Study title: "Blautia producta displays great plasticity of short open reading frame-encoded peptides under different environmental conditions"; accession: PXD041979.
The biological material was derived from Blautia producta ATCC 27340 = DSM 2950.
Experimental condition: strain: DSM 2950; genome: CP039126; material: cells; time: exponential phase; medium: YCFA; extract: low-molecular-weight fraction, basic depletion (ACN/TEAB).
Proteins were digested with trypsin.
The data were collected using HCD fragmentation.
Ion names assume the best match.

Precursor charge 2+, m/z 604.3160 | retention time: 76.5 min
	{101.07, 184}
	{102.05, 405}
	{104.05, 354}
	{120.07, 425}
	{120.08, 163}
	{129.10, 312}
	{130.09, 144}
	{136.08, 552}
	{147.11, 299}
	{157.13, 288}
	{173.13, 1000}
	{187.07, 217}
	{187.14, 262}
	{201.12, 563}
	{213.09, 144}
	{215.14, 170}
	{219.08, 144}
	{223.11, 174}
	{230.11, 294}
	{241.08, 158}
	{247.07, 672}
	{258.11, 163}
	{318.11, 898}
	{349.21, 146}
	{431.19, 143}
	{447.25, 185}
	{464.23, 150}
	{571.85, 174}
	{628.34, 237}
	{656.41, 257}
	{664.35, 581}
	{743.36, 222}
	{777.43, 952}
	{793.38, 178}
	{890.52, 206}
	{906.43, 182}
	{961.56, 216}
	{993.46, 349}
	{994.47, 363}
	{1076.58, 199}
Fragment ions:
m/z 104.05: immonium M
m/z 129.10: y1-H2O
m/z 130.09: y1-NH3
m/z 147.11: y1
m/z 173.13: internal-IS-CO
m/z 187.07: internal-DA
m/z 201.12: internal-IS
m/z 219.08: a2
m/z 247.07: b2
m/z 318.11: b3
m/z 349.21: y3
m/z 431.19: b4
m/z 464.23: y4
m/z 664.35: y6
m/z 777.43: y7
m/z 890.52: y8
m/z 961.56: y9
m/z 1076.58: y10
Candidates:
1. MDAIISIDTTK	confident, 99%
PTMs: none
Precursor error: +0.7 ppm
Neutral mass: 1206.617 Da